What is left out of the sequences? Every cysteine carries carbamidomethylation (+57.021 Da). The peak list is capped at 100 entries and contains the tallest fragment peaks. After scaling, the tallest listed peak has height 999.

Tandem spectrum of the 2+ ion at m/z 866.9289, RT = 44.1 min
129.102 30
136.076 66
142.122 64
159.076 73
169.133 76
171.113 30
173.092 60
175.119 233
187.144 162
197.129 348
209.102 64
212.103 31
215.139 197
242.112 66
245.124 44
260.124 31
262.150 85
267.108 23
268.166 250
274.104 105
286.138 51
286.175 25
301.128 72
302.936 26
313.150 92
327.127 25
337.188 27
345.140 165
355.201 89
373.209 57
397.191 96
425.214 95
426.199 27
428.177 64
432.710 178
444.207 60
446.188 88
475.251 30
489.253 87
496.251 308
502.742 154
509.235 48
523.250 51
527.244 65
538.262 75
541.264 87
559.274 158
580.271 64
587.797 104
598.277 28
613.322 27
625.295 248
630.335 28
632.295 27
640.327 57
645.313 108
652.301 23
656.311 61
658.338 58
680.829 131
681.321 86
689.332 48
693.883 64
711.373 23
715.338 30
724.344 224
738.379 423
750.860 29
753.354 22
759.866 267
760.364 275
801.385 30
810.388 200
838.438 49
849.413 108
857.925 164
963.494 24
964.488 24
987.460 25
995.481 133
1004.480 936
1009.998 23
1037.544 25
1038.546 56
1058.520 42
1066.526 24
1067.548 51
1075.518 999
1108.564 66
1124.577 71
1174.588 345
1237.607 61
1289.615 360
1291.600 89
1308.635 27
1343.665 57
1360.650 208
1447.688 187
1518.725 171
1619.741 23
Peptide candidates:
- LTASADVAHEIEAYSR (almost certain, 99%)
Modifications: none
Monoisotopic mass: 1731.8428 Da
Cleavages seen: 14 of 15
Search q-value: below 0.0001
Protein's organism: Frankia alni
Order not shown by the fragments: H9-E10
Ions assigned: 136.08 Y immonium, 159.08 internal AS, 171.11 internal VA, 173.09 internal TA, 175.12 y(1), 187.14 a(2), 197.13 b(2)-H2O, 209.10 internal AH, 215.14 b(2), 242.11 internal TAS-H2O, 245.12 y(2)-NH3, 260.12 internal TAS, 262.15 y(2), 267.11 internal HE, 268.17 b(3)-H2O, 274.10 internal SAD, 286.14 internal ADV, 286.18 b(3), 345.14 internal ASAD, 355.20 b(4)-H2O, 373.21 b(4), 425.21 y(3), 496.25 y(4), 502.74 y(8)++, 509.24 internal HEIE, 538.26 y(9)++, 541.26 b(6)-H2O, 559.27 b(6), 587.80 y(10)++, 625.30 y(5), 640.33 b(7)-H2O, 645.31 y(11)++, 658.34 b(7), 680.83 y(12)++, 711.37 b(8)-H2O, 715.34 y(13)-H2O++, 724.34 y(13)++, 738.38 y(6), 750.86 y(14)-H2O++, 759.87 y(14)++, 760.36 y(14)++ 13C, 801.39 y(15)-H2O++, 810.39 y(15)++, 849.41 y(7)-H2O, 857.93 prec-H2O++, 987.46 y(8)-NH3, 995.48 b(10), 1004.48 y(8), 1075.52 y(9), 1108.56 b(11), 1174.59 y(10), 1237.61 b(12), 1289.62 y(11), 1308.64 b(13), 1360.65 y(12), 1447.69 y(13), 1518.73 y(14)

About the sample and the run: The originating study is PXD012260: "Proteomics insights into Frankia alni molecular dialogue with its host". The sample derives from Frankia alni ACN14a. Recorded for this sample: strain: ACN14a. Cleavage enzyme: trypsin. The peptides were measured on Q Exactive.